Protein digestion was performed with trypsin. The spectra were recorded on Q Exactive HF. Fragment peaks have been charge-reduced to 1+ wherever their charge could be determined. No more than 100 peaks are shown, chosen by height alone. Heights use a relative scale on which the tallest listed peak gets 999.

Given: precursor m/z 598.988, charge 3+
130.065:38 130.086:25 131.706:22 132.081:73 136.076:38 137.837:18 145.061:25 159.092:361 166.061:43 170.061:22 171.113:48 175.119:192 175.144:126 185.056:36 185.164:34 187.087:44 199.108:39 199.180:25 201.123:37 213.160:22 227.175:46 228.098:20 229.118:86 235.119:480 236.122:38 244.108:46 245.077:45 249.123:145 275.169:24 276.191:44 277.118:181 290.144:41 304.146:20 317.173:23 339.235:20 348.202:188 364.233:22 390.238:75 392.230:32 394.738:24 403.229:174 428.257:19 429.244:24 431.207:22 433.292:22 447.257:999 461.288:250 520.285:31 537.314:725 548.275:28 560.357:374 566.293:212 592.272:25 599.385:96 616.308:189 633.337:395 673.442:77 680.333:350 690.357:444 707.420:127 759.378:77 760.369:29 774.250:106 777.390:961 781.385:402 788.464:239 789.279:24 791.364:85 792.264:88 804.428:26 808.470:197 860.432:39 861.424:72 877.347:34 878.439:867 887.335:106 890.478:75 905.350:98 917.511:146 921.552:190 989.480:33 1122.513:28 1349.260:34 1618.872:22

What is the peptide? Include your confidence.
PHLIVLDEPTNYLDR
Assignment confidence: 90%
Also possible: n/a

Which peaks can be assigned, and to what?
- y1, 175.12
- y2, 290.14
- y3, 403.23
- y4, 566.29
- y5, 680.33
- y6, 781.39
- y7, 878.44
- y9, 1122.51
- b2, 235.12
- b3, 348.20
- b4, 461.29
- b5, 560.36
- b6, 673.44
- b7, 788.46
- b7^2, 394.74
- b8, 917.51
- y7-H2O, 860.43
- y7-NH3^2, 431.21
- a4, 433.29
- int(HLI), 364.23
- Imm-Y, 136.08
- b2+i, 236.12

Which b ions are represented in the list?
b2, b3, b4, b5, b6, b7 and b8.

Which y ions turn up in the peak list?
y1, y2, y3, y4, y5, y6, y7 and y9.